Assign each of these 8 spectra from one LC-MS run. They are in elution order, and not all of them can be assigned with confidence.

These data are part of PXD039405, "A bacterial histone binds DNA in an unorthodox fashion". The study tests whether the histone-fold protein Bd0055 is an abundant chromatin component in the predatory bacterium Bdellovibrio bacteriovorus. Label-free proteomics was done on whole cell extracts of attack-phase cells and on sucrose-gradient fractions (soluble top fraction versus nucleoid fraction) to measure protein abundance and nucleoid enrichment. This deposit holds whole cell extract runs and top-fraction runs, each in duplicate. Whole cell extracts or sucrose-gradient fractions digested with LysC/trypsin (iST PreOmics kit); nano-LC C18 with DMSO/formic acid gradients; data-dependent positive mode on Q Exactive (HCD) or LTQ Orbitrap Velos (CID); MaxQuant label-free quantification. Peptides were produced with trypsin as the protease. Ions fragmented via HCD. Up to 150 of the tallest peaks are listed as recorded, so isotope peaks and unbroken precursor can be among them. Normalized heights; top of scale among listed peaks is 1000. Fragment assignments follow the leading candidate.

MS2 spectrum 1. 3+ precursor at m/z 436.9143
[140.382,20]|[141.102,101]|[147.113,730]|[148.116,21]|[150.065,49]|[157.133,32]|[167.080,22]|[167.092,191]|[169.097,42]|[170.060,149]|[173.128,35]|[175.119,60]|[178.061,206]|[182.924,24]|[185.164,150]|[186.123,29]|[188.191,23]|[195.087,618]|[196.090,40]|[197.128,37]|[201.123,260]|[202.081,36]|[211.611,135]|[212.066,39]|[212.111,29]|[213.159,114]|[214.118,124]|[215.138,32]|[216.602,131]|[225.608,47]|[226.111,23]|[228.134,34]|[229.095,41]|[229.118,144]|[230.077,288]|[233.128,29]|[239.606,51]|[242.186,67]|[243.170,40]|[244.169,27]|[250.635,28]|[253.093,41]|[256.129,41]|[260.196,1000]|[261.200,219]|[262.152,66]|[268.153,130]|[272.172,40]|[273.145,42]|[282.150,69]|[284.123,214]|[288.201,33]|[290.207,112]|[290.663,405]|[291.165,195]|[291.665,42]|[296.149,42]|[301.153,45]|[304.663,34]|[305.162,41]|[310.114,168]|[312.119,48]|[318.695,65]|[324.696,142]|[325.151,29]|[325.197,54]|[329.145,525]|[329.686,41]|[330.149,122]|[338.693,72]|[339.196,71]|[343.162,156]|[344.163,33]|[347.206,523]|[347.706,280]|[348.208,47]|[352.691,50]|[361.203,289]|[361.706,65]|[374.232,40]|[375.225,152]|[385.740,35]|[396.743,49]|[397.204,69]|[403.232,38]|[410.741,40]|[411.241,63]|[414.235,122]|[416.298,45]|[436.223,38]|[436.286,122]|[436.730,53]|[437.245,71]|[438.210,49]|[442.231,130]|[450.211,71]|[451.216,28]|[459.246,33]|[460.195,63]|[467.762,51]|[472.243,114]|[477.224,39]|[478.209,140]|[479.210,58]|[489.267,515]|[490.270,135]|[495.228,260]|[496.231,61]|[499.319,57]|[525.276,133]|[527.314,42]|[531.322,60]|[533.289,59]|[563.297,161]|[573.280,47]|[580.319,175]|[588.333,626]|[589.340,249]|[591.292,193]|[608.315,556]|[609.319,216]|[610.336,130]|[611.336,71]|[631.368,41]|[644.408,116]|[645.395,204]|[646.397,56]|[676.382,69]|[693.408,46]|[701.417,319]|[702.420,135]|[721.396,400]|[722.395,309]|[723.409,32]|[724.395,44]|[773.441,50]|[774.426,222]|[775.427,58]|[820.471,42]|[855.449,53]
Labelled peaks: 147.113 (y1), 148.116 (y1 isotope), 167.092 (a2), 185.164 (internal-LV-CO), 186.123 (internal-VN-CO), 195.087 (b2), 196.090 (b2 isotope), 201.123 (internal-DL-CO), 202.081 (internal-ND-CO), 213.159 (internal-LV), 214.118 (internal-VN), 229.118 (internal-DL), 230.077 (internal-ND), 239.606 (b4-NH3++), 242.186 (y2-H2O), 243.170 (y2-NH3), 253.093 (internal-HD), 260.196 (y2), 261.200 (y2 isotope), 296.149 (b5-NH3++), 301.153 (internal-DK[Carbamidomethyl]), 304.663 (b5++), 310.114 (b3), 329.145 (internal-VND), 330.149 (internal-VND isotope), 343.162 (internal-NDL), 344.163 (internal-NDL isotope), 352.691 (b6-NH3++), 361.203 (b6++), 361.706 (b6++ isotope), 375.225 (y3), 410.741 (b7++), 414.235 (internal-DK[Carbamidomethyl]L), 438.210 (internal-HDK[Carbamidomethyl]), 442.231 (internal-LVND), 459.246 (b8-NH3++), 467.762 (b8++), 472.243 (y4-NH3), 477.224 (b4-H2O), 478.209 (b4-NH3), 479.210 (b4-NH3 isotope), 489.267 (y4), 490.270 (y4 isotope), 495.228 (b4), 496.231 (b4 isotope), 525.276 (b9++), 580.319 (a5), 588.333 (y5), 589.340 (y5 isotope), 591.292 (b5-NH3), 608.315 (b5), 609.319 (b5 isotope), 693.408 (a6), 701.417 (y6), 702.420 (y6 isotope), 721.396 (b6), 722.395 (b6 isotope), 820.471 (b7)
Leading candidate: GHDK[Carbamidomethyl]LLVNDLK (favoured, 75%); alternatively none of these (outside chance, 25%)

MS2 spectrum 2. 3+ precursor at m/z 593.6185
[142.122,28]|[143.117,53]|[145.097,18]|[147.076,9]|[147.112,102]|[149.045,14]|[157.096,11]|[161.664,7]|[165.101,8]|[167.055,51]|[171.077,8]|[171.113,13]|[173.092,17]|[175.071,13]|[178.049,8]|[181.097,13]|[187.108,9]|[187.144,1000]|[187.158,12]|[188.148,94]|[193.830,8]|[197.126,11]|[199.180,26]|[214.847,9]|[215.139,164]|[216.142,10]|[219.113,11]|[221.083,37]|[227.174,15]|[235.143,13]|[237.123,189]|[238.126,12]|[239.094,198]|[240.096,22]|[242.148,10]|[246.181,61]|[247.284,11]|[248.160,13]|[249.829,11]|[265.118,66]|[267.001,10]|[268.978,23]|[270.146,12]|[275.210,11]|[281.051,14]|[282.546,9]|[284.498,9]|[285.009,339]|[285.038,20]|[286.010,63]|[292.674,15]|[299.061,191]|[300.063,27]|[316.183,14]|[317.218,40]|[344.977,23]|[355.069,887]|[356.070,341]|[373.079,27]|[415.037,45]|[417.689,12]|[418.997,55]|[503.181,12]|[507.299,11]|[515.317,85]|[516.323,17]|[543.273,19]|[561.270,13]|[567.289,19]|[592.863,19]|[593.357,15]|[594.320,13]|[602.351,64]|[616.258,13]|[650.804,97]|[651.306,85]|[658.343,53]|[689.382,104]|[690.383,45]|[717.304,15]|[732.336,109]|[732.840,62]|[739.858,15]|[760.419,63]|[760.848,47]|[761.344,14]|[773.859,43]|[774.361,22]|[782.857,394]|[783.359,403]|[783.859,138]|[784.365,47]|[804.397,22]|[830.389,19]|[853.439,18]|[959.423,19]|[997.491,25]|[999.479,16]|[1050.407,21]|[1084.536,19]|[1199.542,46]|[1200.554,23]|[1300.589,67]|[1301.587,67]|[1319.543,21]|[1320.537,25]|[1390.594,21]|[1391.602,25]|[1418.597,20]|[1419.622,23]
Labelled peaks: nothing assigned
Leading candidate: unidentified

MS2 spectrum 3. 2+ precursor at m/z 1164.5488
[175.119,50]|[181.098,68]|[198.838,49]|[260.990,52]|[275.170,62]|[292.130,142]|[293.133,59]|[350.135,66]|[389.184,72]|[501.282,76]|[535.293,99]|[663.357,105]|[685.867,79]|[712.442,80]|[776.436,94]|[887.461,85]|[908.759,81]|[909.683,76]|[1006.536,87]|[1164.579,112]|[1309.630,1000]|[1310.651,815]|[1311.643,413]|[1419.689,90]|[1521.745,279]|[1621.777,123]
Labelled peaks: 275.170 (y2), 350.135 (b3), 535.293 (y4), 663.357 (y5), 712.442 (y6-CH4SO), 776.436 (y6), 887.461 (y7-NH3), 1419.689 (y12), 1621.777 (y14)
Leading candidate: ADYQVETTGNNETQLQM[Oxidation]IQK picked at isotope +1 (probable, 90%)
Calculated monoisotopic mass: 2326.0747 Da
Source protein: Putative N-acetylneuraminic acid synthetase (neuB, Q6MMF1)

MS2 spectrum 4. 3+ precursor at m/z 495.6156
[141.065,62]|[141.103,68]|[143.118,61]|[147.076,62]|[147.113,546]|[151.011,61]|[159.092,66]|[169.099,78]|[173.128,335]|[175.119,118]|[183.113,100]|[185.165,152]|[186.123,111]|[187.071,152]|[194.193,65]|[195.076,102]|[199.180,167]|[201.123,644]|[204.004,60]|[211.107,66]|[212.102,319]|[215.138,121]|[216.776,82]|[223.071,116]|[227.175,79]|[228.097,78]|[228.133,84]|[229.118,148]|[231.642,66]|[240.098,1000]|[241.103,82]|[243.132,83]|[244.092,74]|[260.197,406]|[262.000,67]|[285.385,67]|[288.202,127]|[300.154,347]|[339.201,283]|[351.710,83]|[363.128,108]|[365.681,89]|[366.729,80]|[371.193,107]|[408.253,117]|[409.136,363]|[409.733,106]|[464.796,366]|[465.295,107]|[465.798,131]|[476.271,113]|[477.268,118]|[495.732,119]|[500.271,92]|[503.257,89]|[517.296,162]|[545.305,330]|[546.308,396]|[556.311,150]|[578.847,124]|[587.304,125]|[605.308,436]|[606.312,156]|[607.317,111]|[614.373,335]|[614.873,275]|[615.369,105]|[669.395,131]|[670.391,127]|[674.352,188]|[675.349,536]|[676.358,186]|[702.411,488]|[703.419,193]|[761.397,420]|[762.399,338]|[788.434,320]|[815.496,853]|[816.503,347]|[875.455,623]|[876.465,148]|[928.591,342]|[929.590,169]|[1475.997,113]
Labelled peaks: 147.113 (y1), 240.098 (b2-H2O), 241.103 (b2-H2O isotope), 260.197 (y2), 300.154 (internal-ADL), 351.710 (y5++), 371.193 (internal-QEL), 408.253 (y6++), 464.796 (y7++), 465.295 (y7++ isotope), 500.271 (y4-NH3), 517.296 (y4), 556.311 (internal-LK[Carbamidomethyl]QE), 578.847 (y9++), 614.373 (y10++), 614.873 (y10++ isotope), 615.369 (y10++ 2nd isotope), 669.395 (y11-H2O++), 702.411 (y5), 703.419 (y5 isotope), 815.496 (y6), 816.503 (y6 isotope), 928.591 (y7), 929.590 (y7 isotope)
Leading candidate: EQADLLLK[Carbamidomethyl]QELK (favoured, 75%); alternatively none of these (outside chance, 25%)

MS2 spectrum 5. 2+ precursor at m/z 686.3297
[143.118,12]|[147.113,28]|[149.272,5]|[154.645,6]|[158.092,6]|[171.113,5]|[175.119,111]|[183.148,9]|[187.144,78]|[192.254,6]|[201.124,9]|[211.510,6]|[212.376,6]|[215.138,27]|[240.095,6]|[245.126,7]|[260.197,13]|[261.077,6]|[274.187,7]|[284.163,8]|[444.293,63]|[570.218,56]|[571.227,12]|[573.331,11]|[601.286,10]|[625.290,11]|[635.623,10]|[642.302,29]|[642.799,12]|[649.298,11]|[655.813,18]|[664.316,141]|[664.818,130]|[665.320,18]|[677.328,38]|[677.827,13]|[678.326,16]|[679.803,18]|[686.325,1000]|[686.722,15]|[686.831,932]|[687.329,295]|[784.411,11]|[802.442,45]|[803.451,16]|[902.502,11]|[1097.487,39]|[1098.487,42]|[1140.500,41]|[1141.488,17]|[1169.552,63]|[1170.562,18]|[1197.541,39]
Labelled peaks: 143.118 (internal-GL-CO), 158.092 (y1-NH3), 171.113 (internal-GL), 175.119 (y1), 187.144 (a2), 201.124 (internal-IS), 215.138 (b2), 274.187 (y2), 284.163 (b3-H2O), 444.293 (y4), 570.218 (b5), 571.227 (b5 isotope), 573.331 (y5), 677.328 (prec-H2O++), 677.827 (prec-H2O++ isotope), 678.326 (prec-H2O++ 2nd isotope), 686.325 (prec++), 686.831 (prec++ isotope), 687.329 (prec++ 2nd isotope), 802.442 (y7), 803.451 (y7 isotope), 1098.487 (b10), 1140.500 (y10-NH3), 1169.552 (a11), 1170.562 (a11 isotope), 1197.541 (b11)
Leading candidate: TISMDQTEGLVR with a sodium ion in place of a proton (+21.982 Da); the site is not settled (probable, 90%)
Source protein: ATP synthase subunit beta (atpD, Q6MGM7)

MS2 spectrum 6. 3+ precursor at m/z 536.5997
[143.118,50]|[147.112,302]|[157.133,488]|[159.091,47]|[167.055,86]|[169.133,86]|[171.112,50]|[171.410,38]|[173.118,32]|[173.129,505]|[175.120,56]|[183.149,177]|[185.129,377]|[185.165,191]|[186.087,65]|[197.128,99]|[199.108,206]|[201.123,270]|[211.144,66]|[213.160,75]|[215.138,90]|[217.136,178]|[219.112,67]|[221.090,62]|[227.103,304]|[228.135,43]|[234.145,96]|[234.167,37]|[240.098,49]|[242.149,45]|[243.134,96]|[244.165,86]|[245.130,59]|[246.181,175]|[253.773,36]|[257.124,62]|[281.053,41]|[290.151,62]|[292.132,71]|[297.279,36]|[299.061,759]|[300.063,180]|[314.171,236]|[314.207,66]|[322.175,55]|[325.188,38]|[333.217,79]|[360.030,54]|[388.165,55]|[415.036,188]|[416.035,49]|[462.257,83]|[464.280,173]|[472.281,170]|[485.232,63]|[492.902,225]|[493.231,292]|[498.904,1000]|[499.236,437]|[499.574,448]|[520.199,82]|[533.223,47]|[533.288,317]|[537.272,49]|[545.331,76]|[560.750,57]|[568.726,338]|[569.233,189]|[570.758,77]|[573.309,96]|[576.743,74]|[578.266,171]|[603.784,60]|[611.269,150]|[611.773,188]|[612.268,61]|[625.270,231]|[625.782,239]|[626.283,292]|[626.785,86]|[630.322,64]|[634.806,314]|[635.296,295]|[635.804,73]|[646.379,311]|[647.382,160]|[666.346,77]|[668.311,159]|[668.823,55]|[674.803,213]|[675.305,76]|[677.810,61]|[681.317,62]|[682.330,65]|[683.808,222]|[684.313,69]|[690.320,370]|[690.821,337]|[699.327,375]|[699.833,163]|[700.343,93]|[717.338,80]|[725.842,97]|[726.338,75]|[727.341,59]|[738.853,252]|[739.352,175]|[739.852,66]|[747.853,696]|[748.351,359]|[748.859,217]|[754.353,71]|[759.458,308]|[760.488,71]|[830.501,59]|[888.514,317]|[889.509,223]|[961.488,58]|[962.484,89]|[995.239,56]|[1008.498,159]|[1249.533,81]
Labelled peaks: 147.112 (y1), 183.149 (a2), 211.144 (b2), 246.181 (y2), 322.175 (b3-H2O), 485.232 (y9++), 498.904 (y14+++), 499.236 (y14+++ isotope), 499.574 (y14+++ 2nd isotope), 545.331 (y5), 578.266 (y11++), 634.806 (y12++), 690.320 (y13-H2O++), 690.821 (y13-H2O++ isotope), 699.327 (y13++), 699.833 (y13++ isotope), 738.853 (y14-H2O++), 739.352 (y14-H2O++ isotope), 739.852 (y14-H2O++ 2nd isotope), 747.853 (y14++), 748.351 (y14++ isotope), 748.859 (y14++ 2nd isotope), 1249.533 (b12)
Leading candidate: LPELGEGVTEGELVK plus a calcium ion in place of two protons (+37.947 Da), site not determined (probable, 90%)

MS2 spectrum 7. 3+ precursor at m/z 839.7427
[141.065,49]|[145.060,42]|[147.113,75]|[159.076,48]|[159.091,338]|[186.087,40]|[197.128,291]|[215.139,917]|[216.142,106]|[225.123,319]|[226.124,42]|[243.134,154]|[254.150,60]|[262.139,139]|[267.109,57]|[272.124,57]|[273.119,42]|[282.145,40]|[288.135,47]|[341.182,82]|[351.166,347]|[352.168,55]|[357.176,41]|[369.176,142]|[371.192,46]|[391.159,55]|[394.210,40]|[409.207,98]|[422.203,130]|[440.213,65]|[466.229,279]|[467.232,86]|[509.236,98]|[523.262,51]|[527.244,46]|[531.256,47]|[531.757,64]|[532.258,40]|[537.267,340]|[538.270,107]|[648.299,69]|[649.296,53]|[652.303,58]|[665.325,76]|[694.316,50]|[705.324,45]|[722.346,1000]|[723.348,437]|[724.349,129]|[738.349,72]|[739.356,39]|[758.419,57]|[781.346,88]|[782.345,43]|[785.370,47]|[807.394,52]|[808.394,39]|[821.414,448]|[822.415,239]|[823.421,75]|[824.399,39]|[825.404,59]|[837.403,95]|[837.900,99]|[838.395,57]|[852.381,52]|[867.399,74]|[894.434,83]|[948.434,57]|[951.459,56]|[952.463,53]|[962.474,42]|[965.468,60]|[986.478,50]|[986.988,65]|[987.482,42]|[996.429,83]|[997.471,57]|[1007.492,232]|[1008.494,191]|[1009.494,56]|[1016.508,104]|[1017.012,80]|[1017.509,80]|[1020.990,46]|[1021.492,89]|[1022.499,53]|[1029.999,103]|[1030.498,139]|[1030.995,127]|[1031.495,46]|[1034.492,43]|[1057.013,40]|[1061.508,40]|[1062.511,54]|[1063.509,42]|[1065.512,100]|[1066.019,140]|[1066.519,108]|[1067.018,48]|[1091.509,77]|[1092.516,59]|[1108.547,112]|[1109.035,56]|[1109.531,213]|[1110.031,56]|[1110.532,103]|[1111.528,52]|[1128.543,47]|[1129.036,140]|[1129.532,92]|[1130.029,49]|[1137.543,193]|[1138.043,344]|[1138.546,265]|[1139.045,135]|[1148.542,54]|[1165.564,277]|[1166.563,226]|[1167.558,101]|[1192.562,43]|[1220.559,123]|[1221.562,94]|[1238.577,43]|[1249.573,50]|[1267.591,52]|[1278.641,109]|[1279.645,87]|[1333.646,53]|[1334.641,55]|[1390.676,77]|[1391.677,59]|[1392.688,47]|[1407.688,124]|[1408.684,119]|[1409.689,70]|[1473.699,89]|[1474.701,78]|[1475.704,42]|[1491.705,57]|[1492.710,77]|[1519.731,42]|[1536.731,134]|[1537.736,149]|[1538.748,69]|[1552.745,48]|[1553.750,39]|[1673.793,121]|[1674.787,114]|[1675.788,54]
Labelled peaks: 141.065 (internal-SA-H2O), 145.060 (internal-GS), 147.113 (y1), 159.076 (internal-SA), 159.091 (immonium W), 186.087 (internal-AN), 215.139 (a2), 216.142 (a2 isotope), 225.123 (b2-H2O), 226.124 (b2-H2O isotope), 243.134 (b2), 262.139 (y2), 267.109 (internal-HE), 273.119 (internal-SAN), 282.145 (b3-H2O), 288.135 (internal-TW), 369.176 (b4-H2O), 391.159 (internal-AGFD), 409.207 (y3), 440.213 (b5-H2O), 466.229 (y4), 467.232 (y4 isotope), 509.236 (internal-LHEE), 527.244 (b6-H2O), 537.267 (y5), 538.270 (y5 isotope), 648.299 (y6-NH3), 649.296 (y6-NH3 isotope), 665.325 (y6), 705.324 (y7-NH3), 722.346 (y7), 723.348 (y7 isotope), 724.349 (y7 2nd isotope), 821.414 (y8), 822.415 (y8 isotope), 823.421 (y8 2nd isotope), 825.404 (b9-H2O), 837.403 (y15++), 837.900 (y15++ isotope), 838.395 (y15++ 2nd isotope), 962.474 (b10-H2O), 986.478 (y18++), 986.988 (y18++ isotope), 987.482 (y18++ 2nd isotope), 1007.492 (y9), 1008.494 (y9 isotope), 1009.494 (y9 2nd isotope), 1020.990 (y19-H2O++), 1021.492 (y19-NH3++), 1029.999 (y19++), 1030.498 (y19++ isotope), 1030.995 (y19++ 2nd isotope), 1031.495 (y19++ 3rd isotope), 1065.512 (y20++), 1066.019 (y20++ isotope), 1066.519 (y20++ 2nd isotope), 1067.018 (y20++ 3rd isotope), 1091.509 (b11-H2O), 1092.516 (b11-H2O isotope), 1108.547 (y10), 1109.035 (y21++), 1109.531 (b11), 1110.532 (b11 isotope), 1111.528 (b11 2nd isotope), 1128.543 (y22-H2O++), 1129.036 (y22-NH3++), 1129.532 (y22-NH3++ isotope), 1130.029 (y22-NH3++ 2nd isotope), 1137.543 (y22++), 1138.043 (y22++ isotope), 1138.546 (y22++ 2nd isotope), 1139.045 (y22++ 3rd isotope), 1148.542 (y11-NH3), 1165.564 (y11), 1166.563 (y11 isotope), 1167.558 (y11 2nd isotope), 1220.559 (b12-H2O), 1221.562 (b12-H2O isotope), 1278.641 (y12), 1279.645 (y12 isotope), 1333.646 (b13-H2O), 1334.641 (b13-H2O isotope), 1407.688 (y13), 1408.684 (y13 isotope), 1409.689 (y13 2nd isotope), 1491.705 (b15-H2O), 1492.710 (b15-H2O isotope), 1536.731 (y14), 1537.736 (y14 isotope), 1538.748 (y14 2nd isotope), 1673.793 (y15), 1674.787 (y15 isotope), 1675.788 (y15 2nd isotope)
Leading candidate: ELGSASANLHEELGTWVGQAGFDK picked at isotope +1 (secure, 99%)
Calculated monoisotopic mass: 2515.1979 Da
Source protein: UDP-N-acetylmuramoyl-tripeptide--D-alanyl-D-alanine ligase (murF, A0A1Z3N5B3)

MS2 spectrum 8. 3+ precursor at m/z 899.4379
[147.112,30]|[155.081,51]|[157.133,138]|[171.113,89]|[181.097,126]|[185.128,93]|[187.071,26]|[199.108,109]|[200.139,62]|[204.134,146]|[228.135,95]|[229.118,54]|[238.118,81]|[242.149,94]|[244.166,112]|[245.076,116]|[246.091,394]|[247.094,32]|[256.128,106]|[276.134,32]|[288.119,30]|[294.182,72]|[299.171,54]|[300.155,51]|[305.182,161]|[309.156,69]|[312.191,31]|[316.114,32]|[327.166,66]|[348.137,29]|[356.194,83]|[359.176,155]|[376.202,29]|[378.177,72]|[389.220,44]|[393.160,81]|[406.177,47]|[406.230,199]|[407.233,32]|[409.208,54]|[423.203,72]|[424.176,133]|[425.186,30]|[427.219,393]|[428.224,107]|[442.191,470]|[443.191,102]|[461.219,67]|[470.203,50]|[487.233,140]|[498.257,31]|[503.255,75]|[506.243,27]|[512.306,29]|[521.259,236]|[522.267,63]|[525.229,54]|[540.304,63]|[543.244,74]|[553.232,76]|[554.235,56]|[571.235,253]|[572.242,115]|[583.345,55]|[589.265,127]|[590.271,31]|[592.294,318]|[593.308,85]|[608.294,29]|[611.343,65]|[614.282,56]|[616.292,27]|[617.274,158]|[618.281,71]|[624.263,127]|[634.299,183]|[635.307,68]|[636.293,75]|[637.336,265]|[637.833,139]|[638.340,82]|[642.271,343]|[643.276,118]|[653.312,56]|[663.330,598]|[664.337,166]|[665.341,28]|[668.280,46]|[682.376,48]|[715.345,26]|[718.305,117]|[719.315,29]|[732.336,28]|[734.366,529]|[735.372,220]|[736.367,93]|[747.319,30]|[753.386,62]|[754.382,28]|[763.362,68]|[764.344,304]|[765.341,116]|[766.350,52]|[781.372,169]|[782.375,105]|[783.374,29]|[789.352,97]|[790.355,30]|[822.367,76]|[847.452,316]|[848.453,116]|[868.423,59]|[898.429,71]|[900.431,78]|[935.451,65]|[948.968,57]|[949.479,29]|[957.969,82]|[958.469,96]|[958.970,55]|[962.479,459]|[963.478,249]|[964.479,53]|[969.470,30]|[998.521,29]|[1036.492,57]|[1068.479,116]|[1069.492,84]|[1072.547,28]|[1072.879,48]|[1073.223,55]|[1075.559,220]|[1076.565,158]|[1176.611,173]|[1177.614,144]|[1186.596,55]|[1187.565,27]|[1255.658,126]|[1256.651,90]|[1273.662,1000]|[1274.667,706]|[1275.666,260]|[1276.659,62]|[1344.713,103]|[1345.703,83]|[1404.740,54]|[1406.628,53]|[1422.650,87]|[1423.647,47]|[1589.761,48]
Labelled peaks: 147.112 (y1), 155.081 (internal-PG), 157.133 (internal-LA-CO), 171.113 (internal-PT-CO), 181.097 (internal-PT-H2O), 185.128 (internal-LA), 187.071 (internal-AD), 199.108 (internal-PT), 200.139 (internal-NI-CO), 204.134 (y2), 228.135 (internal-NI), 229.118 (internal-LD), 238.118 (internal-PGT-H2O), 242.149 (internal-IQ), 245.076 (internal-DE), 246.091 (b2), 247.094 (b2 isotope), 256.128 (internal-PGT), 276.134 (internal-QF), 288.119 (internal-TAD), 294.182 (internal-PTL-H2O), 300.155 (internal-DLA), 305.182 (y3), 312.191 (internal-PTL), 316.114 (internal-ADE), 327.166 (internal-PGTA), 356.194 (internal-NIQ), 359.176 (b3), 389.220 (internal-IQF), 406.230 (y4), 407.233 (y4 isotope), 423.203 (internal-QFF), 427.219 (internal-PTLD), 428.224 (internal-PTLD isotope), 442.191 (internal-PGTAD), 443.191 (internal-PGTAD isotope), 470.203 (b4-NH3), 487.233 (b4), 521.259 (y5), 540.304 (internal-PTLDL), 571.235 (internal-PGTADE), 572.242 (internal-PGTADE isotope), 592.294 (y6), 611.343 (internal-PTLDLA), 616.292 (b5-H2O), 617.274 (b5-NH3), 618.281 (b5-NH3 isotope), 634.299 (b5), 635.307 (b5 isotope), 637.336 (y13++), 637.833 (y13++ isotope), 638.340 (y13++ 2nd isotope), 663.330 (y7), 664.337 (y7 isotope), 665.341 (y7 2nd isotope), 734.366 (y8), 735.372 (y8 isotope), 763.362 (b6-H2O), 764.344 (b6-NH3), 765.341 (b6-NH3 isotope), 766.350 (b6-NH3 2nd isotope), 781.372 (b6), 782.375 (b6 isotope), 783.374 (b6 2nd isotope), 847.452 (y9), 848.453 (y9 isotope), 935.451 (b8), 948.968 (y20-H2O++), 957.969 (y20++), 958.469 (y20++ isotope), 958.970 (y20++ 2nd isotope), 962.479 (y10), 963.478 (y10 isotope), 964.479 (y10 2nd isotope), 1036.492 (b9), 1075.559 (y11), 1076.565 (y11 isotope), 1176.611 (y12), 1177.614 (y12 isotope), 1255.658 (y13-H2O), 1256.651 (y13-H2O isotope), 1273.662 (y13), 1274.667 (y13 isotope), 1275.666 (y13 2nd isotope), 1276.659 (y13 3rd isotope), 1344.713 (y14), 1422.650 (b13), 1423.647 (b13 isotope)
Leading candidate: MNIQFFPGTADEAPTLDLAAADTTGK picked at isotope +1 (secure, 99%)
Calculated monoisotopic mass: 2694.2847 Da
Source protein: Putative signal peptide protein containing LysM motif (Bd2473, Q6MKC8)